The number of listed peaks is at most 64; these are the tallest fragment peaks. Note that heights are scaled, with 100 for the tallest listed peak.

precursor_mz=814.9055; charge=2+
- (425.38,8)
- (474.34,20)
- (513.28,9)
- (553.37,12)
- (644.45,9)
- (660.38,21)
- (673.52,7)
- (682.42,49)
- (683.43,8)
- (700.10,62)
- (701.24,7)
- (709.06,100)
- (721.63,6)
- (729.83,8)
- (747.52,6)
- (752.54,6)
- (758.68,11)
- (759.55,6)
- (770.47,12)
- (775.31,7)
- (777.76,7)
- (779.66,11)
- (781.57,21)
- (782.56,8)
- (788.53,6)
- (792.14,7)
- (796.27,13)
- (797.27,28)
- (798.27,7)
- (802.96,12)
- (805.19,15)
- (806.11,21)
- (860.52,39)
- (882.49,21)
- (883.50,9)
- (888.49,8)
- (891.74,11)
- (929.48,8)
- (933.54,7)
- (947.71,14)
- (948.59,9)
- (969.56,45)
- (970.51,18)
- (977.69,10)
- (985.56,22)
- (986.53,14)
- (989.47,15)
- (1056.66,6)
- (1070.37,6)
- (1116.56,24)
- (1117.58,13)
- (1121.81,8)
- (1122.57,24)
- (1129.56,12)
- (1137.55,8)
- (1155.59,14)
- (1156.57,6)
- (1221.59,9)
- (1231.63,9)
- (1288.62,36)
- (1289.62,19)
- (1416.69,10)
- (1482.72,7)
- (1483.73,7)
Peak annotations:
ion	m/z
y3	425.38
y4	553.37
y5	682.42
y6	781.57
y7	882.49
y8	969.56
y9	1116.56
y10	1231.63
y11	1288.62
y12	1416.69
y12++	709.06
y13++	758.68
b5	513.28
b6	660.38
b7	747.52
b13	1482.72
y12-H2O++	700.10
b9-H2O	929.48
precursor-H2O++	806.11
y5 isotope	683.43
y6 isotope	782.56
y7 isotope	883.50
y8 isotope	970.51
y9 isotope	1117.58
y11 isotope	1289.62
b13 isotope	1483.73
Rank 1: LVQGDFSTVEQFMK
Estimated probability: 0.99
Modified residues: none | Backbone bonds with an ion: 12 of 13 | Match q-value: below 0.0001 | Neutral mass: 1627.796 Da | Residues the ladder does not order: F12-M13

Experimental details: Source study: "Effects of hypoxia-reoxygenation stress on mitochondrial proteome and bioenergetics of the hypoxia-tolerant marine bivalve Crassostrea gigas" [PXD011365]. The specimen is from Magallana gigas. Recorded for this sample: material: gill mitochondria; extract: phosphoprotein-enriched mitochondrial proteins. Proteolysis was carried out with trypsin. Fragment m/z values are accurate only to about 0.5.